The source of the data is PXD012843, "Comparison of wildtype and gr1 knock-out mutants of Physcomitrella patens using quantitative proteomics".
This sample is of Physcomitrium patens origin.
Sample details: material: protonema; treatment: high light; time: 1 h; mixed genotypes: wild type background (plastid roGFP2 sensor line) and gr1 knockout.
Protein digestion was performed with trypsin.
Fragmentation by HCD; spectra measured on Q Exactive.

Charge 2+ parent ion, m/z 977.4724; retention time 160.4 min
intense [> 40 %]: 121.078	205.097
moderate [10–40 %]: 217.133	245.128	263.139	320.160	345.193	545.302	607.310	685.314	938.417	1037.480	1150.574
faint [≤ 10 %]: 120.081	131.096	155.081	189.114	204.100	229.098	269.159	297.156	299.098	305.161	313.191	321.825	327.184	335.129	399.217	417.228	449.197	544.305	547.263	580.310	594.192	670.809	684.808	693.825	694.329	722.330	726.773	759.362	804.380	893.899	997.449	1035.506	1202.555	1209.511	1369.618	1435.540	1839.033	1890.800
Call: AGSVFDNILVTDDPEYAK
P(correct): 90%
Modifications: none; Chemical formula: C87H132N20O31; Calculated mass: 1952.9367 Da; Precursor mass error: -3.3 ppm; Intensity explained: 18%; Residues whose order the peaks leave open: A1-I8, T11-D12, P14-K18
Ions assigned: y5 607.310, y6 722.330, y8 938.417, y9 1037.480, y10 1150.574, b8 804.380, b4-H2O 297.156, F immonium 120.081